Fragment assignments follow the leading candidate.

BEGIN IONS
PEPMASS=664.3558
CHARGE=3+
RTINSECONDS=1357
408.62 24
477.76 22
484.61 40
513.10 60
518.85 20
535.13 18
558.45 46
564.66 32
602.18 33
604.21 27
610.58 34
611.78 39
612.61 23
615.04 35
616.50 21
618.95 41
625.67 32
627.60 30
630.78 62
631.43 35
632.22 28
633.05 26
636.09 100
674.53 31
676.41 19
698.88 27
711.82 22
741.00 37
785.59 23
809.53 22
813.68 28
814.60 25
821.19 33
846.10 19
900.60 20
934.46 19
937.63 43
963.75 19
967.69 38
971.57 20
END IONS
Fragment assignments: y8 (813.68); y10 (967.69); y10^2 (484.61); b9 (809.53); b10 (937.63); b11^2 (513.10)
Peptide matches: {"VRGPGGNGNKSPGPGAQATIR": "60%", "something else": "40%"}
Observed mass: 1990.046 Da

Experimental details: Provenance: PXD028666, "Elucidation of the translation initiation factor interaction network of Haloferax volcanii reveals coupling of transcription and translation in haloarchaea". Sampled organism(s): Haloferax volcanii. The study maps the protein-protein interaction network of archaeal translation initiation factors and RNA polymerase subunits in Haloferax volcanii. N-terminally His6-tagged baits were overproduced in deletion or wild-type strains, affinity isolated under high salt, and co-isolated proteins identified by LC-MS/MS, with DHFR-overproducing and empty-vector strains as negative controls, in three biological replicates. Experimental condition: material: cytoplasmic extract, nickel affinity eluate; extract: His6-tag co-affinity isolation, tryptic digest. Proteolysis was carried out with trypsin. Acquisition details: instrument LTQ Orbitrap Velos, fragmentation CID. Fragments were measured at unit resolution, so match them within 0.5 m/z.